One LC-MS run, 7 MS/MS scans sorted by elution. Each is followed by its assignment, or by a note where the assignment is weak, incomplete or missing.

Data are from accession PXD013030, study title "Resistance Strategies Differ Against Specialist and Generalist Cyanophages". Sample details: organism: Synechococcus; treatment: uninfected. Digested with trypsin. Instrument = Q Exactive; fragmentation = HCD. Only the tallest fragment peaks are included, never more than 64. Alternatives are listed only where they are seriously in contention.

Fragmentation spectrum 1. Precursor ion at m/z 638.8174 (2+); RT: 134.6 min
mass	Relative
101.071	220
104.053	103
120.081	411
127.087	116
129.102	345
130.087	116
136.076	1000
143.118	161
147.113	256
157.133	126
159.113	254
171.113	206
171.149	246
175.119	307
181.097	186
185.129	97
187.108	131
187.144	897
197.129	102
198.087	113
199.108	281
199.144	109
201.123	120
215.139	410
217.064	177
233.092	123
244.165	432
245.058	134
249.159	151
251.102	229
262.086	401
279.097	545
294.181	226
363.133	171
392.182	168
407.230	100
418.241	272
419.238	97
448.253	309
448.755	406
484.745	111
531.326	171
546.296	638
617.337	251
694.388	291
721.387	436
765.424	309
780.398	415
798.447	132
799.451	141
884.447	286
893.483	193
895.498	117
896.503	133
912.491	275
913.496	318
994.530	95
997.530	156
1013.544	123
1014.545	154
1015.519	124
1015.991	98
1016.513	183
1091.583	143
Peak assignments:
y(1) +K	147.113
y(2) +P	244.165
y(3) +Y	407.230
y(7)	721.387
y(8) +Y	884.447
y(9) +L	997.530
b(2) +YD	279.097
b(3) +L	392.182
y(1)-18	129.102
y(1)-17	130.087
a(2)	251.102
immonium Y	136.076
First choice: YDLYGSVAYPK selected as M+1 (99%)
Theoretical neutral mass: 1274.6183 Da
Cleavages seen: 6 of 10

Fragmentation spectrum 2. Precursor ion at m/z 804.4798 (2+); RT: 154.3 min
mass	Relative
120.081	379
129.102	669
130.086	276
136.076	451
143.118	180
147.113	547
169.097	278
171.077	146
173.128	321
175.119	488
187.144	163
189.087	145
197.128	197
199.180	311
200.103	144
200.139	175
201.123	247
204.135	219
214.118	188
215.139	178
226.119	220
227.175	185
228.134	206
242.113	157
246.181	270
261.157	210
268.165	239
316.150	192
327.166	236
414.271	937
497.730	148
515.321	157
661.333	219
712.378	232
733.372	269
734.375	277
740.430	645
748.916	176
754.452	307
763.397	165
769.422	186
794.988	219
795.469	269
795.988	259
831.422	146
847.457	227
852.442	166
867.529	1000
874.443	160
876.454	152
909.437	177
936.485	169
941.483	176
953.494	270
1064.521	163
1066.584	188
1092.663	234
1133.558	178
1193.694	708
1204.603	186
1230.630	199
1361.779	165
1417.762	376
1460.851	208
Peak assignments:
y(1) +K	147.113
y(2) +V	246.181
y(4) +PA	414.271
y(5) +T	515.321
y(7) +PQ	740.430
b(6)	754.452
b(7) +I	867.529
b(10) +PQT	1193.694
b(12) +PA	1361.779
b(13) +V	1460.851
y(1)-18	129.102
y(1)-17	130.086
precursor-17^2	795.469
int(PAV)	268.165
int(PQT)	327.166
First choice: RILEIEIPQTPAVK selected as M+1 (85%); alternatively other (15%)
Theoretical neutral mass: 1605.9454 Da
Cleavages seen: 6 of 13

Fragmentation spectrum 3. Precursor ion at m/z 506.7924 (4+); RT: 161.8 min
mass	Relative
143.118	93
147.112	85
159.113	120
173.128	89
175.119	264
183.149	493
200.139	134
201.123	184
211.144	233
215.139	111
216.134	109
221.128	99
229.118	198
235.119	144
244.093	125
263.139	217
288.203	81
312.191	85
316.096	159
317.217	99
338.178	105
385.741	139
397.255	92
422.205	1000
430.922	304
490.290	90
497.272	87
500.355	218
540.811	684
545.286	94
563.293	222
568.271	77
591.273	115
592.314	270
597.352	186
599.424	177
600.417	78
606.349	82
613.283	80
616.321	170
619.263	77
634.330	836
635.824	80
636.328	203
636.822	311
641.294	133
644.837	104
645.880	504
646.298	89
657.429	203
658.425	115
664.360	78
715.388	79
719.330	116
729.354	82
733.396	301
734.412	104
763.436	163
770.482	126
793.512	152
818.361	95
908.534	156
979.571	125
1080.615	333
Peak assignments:
y(1) +R	175.119
y(2) +L	288.203
y(4) +VL	500.355
y(5) +V	599.424
y(7)^2 +GH	397.255
y(8) +D	908.534
y(9) +A	979.571
y(9)^2	490.290
y(10) +T	1080.615
y(10)^2	540.811
y(11)^2 +I	597.352
y(12)^2 +P	645.880
y(12)^3	430.922
b(2) +HP	235.119
b(6)	563.293
b(7) +A	634.330
b(8) +V	733.396
b(6)-18	545.286
b(7)-18	616.321
b(8)-18	715.388
int(SL-28)	173.128
int(PI-28)	183.149
int(SL)	201.123
int(PI)	211.144
int(IT)	215.139
int(ADG)	244.093
int(PIT)	312.191
int(PGASLA)	497.272
First choice: HPGASLAVPITADGHVVLLR selected as M+1 (99%)
Theoretical neutral mass: 2022.1374 Da
Cleavages seen: 13 of 19

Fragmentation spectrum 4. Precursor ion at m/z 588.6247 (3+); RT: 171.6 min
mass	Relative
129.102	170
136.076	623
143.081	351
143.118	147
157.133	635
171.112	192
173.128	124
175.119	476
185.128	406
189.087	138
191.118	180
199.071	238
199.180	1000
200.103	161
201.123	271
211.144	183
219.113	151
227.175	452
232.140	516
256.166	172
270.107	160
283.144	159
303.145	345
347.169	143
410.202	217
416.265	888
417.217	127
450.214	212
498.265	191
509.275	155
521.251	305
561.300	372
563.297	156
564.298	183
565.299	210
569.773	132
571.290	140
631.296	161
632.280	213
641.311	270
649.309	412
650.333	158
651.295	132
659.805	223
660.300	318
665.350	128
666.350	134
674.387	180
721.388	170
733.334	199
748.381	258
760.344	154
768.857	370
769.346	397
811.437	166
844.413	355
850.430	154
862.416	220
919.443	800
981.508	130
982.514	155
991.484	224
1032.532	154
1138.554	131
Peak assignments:
y(1) +R	175.119
y(2) +G	232.140
y(3) +D	347.169
y(5) +TI	561.300
y(6) +I	674.387
y(7) +H	811.437
y(9)^2 +DN[+0.9840]	521.251
y(11)^2 +YD	660.300
y(13)^2 +AF	769.346
b(2) +LI	227.175
y(11)-18^2	651.295
y(13)-18^2	760.344
a(2)	199.180
immonium Y	136.076
First choice: LIAFYDDN[+0.9840]HITIDGR (90%)
Theoretical neutral mass: 1762.8526 Da
Cleavages seen: 9 of 14

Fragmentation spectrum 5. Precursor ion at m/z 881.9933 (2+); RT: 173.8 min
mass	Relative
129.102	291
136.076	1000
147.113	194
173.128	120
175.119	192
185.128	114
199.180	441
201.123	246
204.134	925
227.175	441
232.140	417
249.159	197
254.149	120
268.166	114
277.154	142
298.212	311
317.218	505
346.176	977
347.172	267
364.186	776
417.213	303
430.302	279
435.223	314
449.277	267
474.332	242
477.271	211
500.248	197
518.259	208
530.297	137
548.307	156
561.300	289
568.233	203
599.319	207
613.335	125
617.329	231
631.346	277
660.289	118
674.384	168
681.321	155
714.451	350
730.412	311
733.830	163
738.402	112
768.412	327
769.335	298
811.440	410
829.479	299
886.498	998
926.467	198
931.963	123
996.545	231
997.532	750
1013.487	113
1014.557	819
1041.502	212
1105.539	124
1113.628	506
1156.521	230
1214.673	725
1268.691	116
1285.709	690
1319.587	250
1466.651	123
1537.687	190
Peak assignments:
y(1) +K	147.113
y(2) +G	204.134
y(3) +I	317.218
y(4) +L	430.302
y(7) +GNL	714.451
y(8) +N[+0.9840]	829.479
y(9) +G	886.498
y(10) +Q	1014.557
y(11) +V	1113.628
y(12) +T	1214.673
y(13) +A	1285.709
b(2) +LS	201.123
b(3) +Y	364.186
b(4) +I	477.271
b(5) +A	548.307
y(1)-18	129.102
y(10)-17	997.532
y(13)-17	1268.691
b(3)-18	346.176
b(5)-18	530.297
b(6)-18	631.346
b(7)-18	730.412
a(2)	173.128
a(4)	449.277
int(IA)	185.128
int(LL-28)	199.180
int(LL)	227.175
int(YI-28)	249.159
int(YI)	277.154
int(SYIA)	435.223
immonium Y	136.076
First choice: LSYIATVQGN[+0.9840]GNLLIGK selected as M+1 (90%)
Theoretical neutral mass: 1760.9673 Da
Cleavages seen: 13 of 16

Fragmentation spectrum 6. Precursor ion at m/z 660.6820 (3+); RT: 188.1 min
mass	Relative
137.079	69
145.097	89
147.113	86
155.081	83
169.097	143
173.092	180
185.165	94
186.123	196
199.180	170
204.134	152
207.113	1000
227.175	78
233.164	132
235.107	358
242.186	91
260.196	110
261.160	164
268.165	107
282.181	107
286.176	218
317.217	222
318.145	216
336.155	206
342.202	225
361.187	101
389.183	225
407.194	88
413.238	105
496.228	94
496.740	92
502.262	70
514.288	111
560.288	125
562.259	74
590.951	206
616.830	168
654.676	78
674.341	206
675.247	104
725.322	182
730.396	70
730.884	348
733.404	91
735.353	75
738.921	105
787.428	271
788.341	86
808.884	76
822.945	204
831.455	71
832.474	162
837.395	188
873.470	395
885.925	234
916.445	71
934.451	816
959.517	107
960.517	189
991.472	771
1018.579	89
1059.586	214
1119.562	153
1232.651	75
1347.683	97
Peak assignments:
y(1) +K	147.113
y(2) +I	260.196
y(7)	837.395
y(8) +P	934.451
y(9) +K[+57.0215]	1119.562
y(9)^2	560.288
y(10) +L	1232.651
y(10)^2	616.830
y(11) +D	1347.683
y(11)^2	674.341
y(12)^2 +L	730.884
y(13)^2 +L	787.428
y(14)^2 +A	822.945
y(15)^2 +T	873.470
b(2) +AY	235.107
b(3) +T	336.155
b(4) +A	407.194
y(2)-18	242.186
y(8)-18	916.445
b(3)-18	318.145
b(4)-18	389.183
b(5)-18	502.262
a(2)	207.113
precursor-18^3	654.676
int(TA-28)	145.097
int(PG)	155.081
int(TA)	173.092
int(LL-28)	199.180
int(LL)	227.175
int(TAL-18)	268.165
int(TAL)	286.176
int(LLD)	342.202
int(ALLD)	413.238
First choice: AYTALLDLK[+57.0215]PGDEFEIK (65%); alternatively other (35%)

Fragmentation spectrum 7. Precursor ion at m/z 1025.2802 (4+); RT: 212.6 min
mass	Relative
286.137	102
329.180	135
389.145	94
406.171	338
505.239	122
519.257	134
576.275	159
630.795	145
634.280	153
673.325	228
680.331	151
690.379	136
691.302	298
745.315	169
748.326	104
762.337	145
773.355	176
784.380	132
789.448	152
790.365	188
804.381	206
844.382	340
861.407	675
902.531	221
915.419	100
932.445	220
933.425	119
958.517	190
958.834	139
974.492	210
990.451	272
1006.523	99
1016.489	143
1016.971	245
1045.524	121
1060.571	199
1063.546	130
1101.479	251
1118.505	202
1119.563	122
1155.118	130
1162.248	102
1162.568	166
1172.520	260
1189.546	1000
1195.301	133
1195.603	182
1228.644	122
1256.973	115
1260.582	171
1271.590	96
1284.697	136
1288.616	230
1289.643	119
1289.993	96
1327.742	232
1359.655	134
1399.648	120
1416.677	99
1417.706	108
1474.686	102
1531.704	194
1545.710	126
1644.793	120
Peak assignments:
y(7)	804.381
y(9) +GI	974.492
y(10) +A	1045.524
y(35)^3	1256.973
y(36)^3 +V	1289.993
b(3) +TQV	329.180
b(10)-17	1118.505
First choice: TQVSVVYENDKPVAIDTILISTQHTAEVAGISDEQGIR selected as M+1 (45%); alternatively TQVSVVYENDKPVAIDTILISTQ[+0.9840]HTAEVAGISDEQGIR (5%); alternatively other (50%)
Either deamidation, or the instrument picked a heavier isotope.